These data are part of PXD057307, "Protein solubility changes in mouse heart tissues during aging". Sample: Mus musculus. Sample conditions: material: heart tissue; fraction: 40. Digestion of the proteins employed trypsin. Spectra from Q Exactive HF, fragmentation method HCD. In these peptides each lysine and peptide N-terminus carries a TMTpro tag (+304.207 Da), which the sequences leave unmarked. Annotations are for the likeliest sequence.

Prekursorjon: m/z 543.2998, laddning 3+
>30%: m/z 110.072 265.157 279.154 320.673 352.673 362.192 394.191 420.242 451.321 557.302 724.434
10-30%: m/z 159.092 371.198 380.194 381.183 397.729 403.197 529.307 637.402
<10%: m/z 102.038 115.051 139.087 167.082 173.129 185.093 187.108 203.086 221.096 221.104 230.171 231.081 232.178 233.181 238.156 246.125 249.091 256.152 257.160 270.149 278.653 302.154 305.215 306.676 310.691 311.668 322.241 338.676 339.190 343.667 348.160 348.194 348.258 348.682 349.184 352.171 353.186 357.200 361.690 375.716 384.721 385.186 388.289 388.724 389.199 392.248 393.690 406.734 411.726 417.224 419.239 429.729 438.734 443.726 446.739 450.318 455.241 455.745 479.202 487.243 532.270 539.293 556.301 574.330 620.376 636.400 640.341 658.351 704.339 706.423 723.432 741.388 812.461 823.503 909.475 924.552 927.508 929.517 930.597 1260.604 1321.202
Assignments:
mz,ion
110.072,immonium H
159.092,immonium W
187.108,int VS
221.096,int M[+15.9949]T-CO
231.081,int M[+15.9949]T-H2O
249.091,int M[+15.9949]T
270.149,b2-H2O 2+
279.154,b2 2+
305.215,whole tag
310.691,y2-NH3 2+
343.667,b3-H2O 2+
348.160,int M[+15.9949]TV
352.673,b3 2+
392.248,a1
394.191,b4-H2O 2+
403.197,b4 2+
420.242,b1
443.726,b5-H2O 2+
451.321,y1
487.243,b6-H2O 2+
529.307,a2
539.293,b2-H2O
557.302,b2
620.376,y2-NH3
637.402,y2
640.341,b3-CH4SO
704.339,b3
706.423,y3-H2O
724.434,y3
741.388,b4-CH4SO
823.503,y4
924.552,y5
Plausible peptides: {"DHM[+15.9949]TVSWK": "99%"}
Explained intensity: 66%; Cleavages seen: 7 of 7; From protein: Titin (Ttn, A2ASS6); Residues: 21291-21298; Species: Mus musculus; Order taken from the database: none